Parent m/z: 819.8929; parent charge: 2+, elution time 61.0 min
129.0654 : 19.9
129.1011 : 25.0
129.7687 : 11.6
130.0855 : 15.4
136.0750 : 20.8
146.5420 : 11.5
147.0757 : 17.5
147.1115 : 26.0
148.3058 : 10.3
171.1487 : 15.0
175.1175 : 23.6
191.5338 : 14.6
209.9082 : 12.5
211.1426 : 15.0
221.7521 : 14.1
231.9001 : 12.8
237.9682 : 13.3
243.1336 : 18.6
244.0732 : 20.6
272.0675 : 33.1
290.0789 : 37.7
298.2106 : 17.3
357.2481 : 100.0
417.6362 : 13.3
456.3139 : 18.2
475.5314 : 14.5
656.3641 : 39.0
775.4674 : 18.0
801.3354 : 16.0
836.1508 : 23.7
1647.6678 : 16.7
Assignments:
147.1115,y1 +K
357.2481,y3 +PL
456.3139,y4 +V
775.4674,y7 +TFA
290.0789,b2 +EC(+57.02)
129.1011,y1-H2O
130.0855,y1-NH3
272.0675,b2-H2O
Proposed sequence: EC(+57.02)LEQGM(+15.99)TFAVPLK, fairly high
Formula: C71H115N17O23S2
Monoisotopic mass: 1637.7793 Da
Bonds covered: 5 of 13
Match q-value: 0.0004
From protein: DNA-directed RNA polymerase subunit beta (rpoB, A0A0K2GAJ6)
Residues: 88-101
Species: Nitrospira moscoviensis
Stretches of unproven order: E1-C2, L3-M7, T8-A10, P12-L13

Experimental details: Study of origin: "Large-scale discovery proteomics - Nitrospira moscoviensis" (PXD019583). The sample is from Nitrospira moscoviensis. Proteins were digested with trypsin. Data were collected on Q Exactive.